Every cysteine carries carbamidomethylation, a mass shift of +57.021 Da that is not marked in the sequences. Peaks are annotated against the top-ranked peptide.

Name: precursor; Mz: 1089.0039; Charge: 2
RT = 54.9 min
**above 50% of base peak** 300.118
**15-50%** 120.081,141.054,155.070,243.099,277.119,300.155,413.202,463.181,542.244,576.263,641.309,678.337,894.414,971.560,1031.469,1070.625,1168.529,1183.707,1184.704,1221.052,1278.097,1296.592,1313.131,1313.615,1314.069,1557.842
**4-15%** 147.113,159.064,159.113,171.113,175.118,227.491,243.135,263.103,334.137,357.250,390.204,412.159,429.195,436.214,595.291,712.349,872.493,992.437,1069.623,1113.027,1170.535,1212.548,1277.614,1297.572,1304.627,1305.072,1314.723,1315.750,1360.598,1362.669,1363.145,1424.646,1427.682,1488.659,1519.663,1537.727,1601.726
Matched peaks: 120.081: immonium F, 147.113: y1, 334.137: b3, 463.181: b4, 576.263: b5, 595.291: y5, 1296.592: y11-CH4SO, 1360.598: y11, 1424.646: y12-CH4SO, 1488.659: y12, 1537.727: y13-CH4SO, 1601.726: y13
Match: ADFELLQDFTCLEMM[+15.9949]AVK
Reliability: 0.45
Next best: ADFELLQDFTCLEM[+15.9949]MAVK [0.45]
The peaks do not settle the modification site.
Protein match: BPI fold containing family A, member 2C (BSP30C, Q0PH99)
Residues: 54-71

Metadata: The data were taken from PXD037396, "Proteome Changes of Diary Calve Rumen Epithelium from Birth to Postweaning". Organism(s): Bos taurus. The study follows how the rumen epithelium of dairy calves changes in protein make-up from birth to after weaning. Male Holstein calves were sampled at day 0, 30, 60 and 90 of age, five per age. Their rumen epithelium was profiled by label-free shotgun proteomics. Experimental condition: strain: Holstein; material: rumen epithelium. Digest: trypsin. The measurements used Q Exactive HF as the mass spectrometer and HCD for fragmentation.